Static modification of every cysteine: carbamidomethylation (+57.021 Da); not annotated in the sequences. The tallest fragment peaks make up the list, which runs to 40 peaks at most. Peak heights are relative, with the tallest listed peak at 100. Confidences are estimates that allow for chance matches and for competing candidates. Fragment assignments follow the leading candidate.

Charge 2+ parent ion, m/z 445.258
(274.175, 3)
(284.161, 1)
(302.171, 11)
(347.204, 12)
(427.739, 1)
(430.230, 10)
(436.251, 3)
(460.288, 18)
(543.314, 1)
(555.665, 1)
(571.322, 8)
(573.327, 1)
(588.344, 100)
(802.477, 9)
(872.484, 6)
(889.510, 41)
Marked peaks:
274.175: a2
284.161: b2-H2O
302.171: b2
347.204: y3
430.230: b3
436.251: prec-H2O++
460.288: y4
543.314: b4
571.322: y5-NH3
588.344: y5
802.477: y6
889.510: prec
Best candidate: SK(+86.04)QITAR [fairly confident]
PTMs: hydroxyisobutyrylation on K2
Formula: C37H68N12O13
Monoisotopic mass: 888.5029 Da
Intensity explained: 96%
Protein: Fermitin family homolog 2 (Fermt2, Q8CIB5)
Species: Mus musculus
Neutral mass: 888.501 Da

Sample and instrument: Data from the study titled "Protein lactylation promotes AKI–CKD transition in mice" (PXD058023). The material is from Mus musculus. Sample details: material: kidney. Enzyme: trypsin. Tandem mass spectra were obtained on timsTOF Pro. Note that fragments of known charge are reported as if singly charged.